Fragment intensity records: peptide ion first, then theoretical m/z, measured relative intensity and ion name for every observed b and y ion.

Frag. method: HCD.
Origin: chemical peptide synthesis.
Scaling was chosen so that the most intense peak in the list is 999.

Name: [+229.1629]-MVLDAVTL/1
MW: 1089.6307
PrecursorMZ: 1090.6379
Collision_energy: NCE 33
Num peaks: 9
233.150 10 y2
361.211 360 b1
460.279 440 b2
573.363 250 b3
688.390 999 b4
730.435 40 y7
759.427 729 b5
858.496 470 b6
959.543 160 b7

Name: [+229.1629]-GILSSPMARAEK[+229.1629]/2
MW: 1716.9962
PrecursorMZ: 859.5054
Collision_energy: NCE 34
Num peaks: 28
287.192 969 b1
376.276 509 y1
400.276 999 b2
505.318 170 y2
513.360 589 b3
516.297 80 y7^2+
559.813 40 y8^2+
571.831 140 b9^2+
576.355 320 y3
600.392 490 b4
603.329 30 y9^2+
607.350 40 b10^2+
659.871 30 y10^2+
671.871 130 b11^2+
687.424 420 b5
716.413 60 y11^2+
732.457 80 y4
803.494 90 y5
915.517 160 b7
934.534 20 y6
986.554 140 b8
1031.587 400 y7
1118.619 230 y8
1142.655 80 b9
1205.651 549 y9
1318.735 420 y10
1342.735 150 b11
1431.819 110 y11

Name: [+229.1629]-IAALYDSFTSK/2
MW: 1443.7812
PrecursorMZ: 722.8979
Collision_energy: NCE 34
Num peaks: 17
147.113 460 y1
234.145 869 y2
335.193 789 y3
343.254 500 b1
414.291 250 b2
482.261 210 y4
485.328 490 b3
569.293 470 y5
598.413 999 b4
684.320 60 y6
761.476 350 b5
847.383 70 y7
876.503 919 b6
960.467 40 y8
963.535 500 b7
1110.603 160 b8
1211.651 100 b9

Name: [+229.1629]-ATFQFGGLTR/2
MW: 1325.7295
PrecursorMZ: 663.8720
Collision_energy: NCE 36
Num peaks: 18
175.119 999 y1
276.167 100 y2
301.207 659 b1
389.251 30 y3
402.255 460 b2
446.272 70 y4
503.294 190 y5
549.323 380 b3
650.362 260 y6
677.382 789 b4
778.421 200 y7
824.450 220 b5
881.472 200 b6
925.489 220 y8
938.493 619 b7
1026.537 350 y9
1051.577 180 b8
1152.625 140 b9

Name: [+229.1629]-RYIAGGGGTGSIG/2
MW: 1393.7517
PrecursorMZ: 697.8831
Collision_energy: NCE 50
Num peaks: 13
189.123 310 y2
386.271 999 b1
424.253 390 b6^2+
452.764 759 b7^2+
481.274 829 b8^2+
549.335 390 b2
560.309 130 b10^2+
662.419 140 b3
733.456 120 b4
790.477 160 b5
904.520 180 b7
961.542 330 b8
1062.589 100 b9

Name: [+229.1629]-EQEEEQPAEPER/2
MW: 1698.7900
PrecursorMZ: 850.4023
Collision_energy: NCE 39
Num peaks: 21
175.119 529 y1
304.162 20 y2
359.213 420 b1
401.214 999 y3
487.271 200 b2
530.257 70 y4
601.294 20 y5
616.314 280 b3
698.347 350 y6
745.357 280 b4
826.405 200 y7
874.399 370 b5
955.448 120 y8
1002.458 470 b6
1084.491 90 y9
1099.510 30 b7
1170.548 80 b8
1213.533 60 y10
1299.590 140 b9
1341.592 60 y11
1525.686 30 b11

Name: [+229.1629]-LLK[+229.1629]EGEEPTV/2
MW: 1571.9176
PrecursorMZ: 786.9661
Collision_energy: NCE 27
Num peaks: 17
219.134 50 y2
316.187 340 y3
343.254 100 b1
445.229 30 y4
456.338 60 b2
500.334 30 b5^2+
564.855 230 b6^2+
629.376 999 b7^2+
677.903 150 b8^2+
728.427 320 b9^2+
760.336 10 y7
813.596 20 b3
942.639 20 b4
1117.594 20 y8
1128.703 30 b6
1230.678 30 y9
1257.745 120 b7

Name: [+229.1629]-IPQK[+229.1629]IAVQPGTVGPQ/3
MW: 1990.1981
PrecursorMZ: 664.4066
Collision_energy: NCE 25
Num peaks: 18
147.076 120 y1
244.129 839 y2
301.151 859 y3
343.254 120 b1
400.219 150 y4
501.267 10 y5
519.857 20 b5^2+
555.376 60 b6^2+
604.910 180 b7^2+
655.341 240 y7
668.939 999 b8^2+
745.977 100 b10^2+
783.400 20 y8
796.500 529 b11^2+
846.035 819 b12^2+
874.545 999 b13^2+
1208.813 20 b7
1336.872 40 b8

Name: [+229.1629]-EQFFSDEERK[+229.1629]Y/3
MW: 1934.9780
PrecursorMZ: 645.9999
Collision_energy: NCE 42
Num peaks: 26
182.081 30 y1
348.224 180 y3^2+
359.213 589 b1
412.745 390 y4^2+
477.266 480 y5^2+
487.271 999 b2
534.780 30 y6^2+
539.339 420 y2
578.296 50 y7^2+
634.340 649 b3
651.830 40 y8^2+
695.440 30 y3
699.330 50 b9^2+
725.364 50 y9^2+
781.408 220 b4
789.393 70 y10^2+
824.483 30 y4
868.440 80 b5
953.525 60 y5
983.467 310 b6
1068.552 20 y6
1112.510 80 b7
1155.584 60 y7
1241.552 50 b8
1302.653 60 y8
1449.721 40 y9

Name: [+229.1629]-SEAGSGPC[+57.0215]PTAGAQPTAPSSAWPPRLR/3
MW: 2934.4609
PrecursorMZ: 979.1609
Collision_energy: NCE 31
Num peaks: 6
718.394 666 y13^2+
975.440 999 b8
1166.643 333 y10
1245.619 666 y25^2+
1435.781 333 y13
1500.695 333 b14